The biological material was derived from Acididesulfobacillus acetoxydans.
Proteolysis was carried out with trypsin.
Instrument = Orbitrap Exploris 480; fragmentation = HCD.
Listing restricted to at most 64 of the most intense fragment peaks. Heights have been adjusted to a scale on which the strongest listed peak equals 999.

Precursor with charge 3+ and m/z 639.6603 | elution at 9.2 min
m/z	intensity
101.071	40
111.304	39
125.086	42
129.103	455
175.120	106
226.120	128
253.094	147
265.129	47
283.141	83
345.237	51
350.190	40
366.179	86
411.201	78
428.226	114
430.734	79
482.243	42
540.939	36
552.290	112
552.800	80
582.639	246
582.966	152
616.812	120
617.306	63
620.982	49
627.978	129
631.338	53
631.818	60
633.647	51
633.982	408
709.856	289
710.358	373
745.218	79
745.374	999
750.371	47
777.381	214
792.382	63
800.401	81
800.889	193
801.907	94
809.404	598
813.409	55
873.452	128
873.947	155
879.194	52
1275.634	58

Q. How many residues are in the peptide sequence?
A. Residue count: 16.

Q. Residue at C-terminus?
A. The residue is arginine (R).

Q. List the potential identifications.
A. GNKQAWEKDRQMAQAR
Est. probability: 99%

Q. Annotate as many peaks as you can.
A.
745.37,y12++
809.40,y13++
633.98,precursor-NH3+++
710.36,y11++ isotope
709.86,y11++
582.64,y14+++
800.89,y13-NH3++
873.95,y14++ isotope
873.45,y14++
616.81,y10++
428.23,b4
552.29,y9++
175.12,y1
283.14,b3-NH3
800.40,y13-H2O++
430.73,y7++
411.20,b4-NH3
482.24,b5-NH3
101.07,immonium Q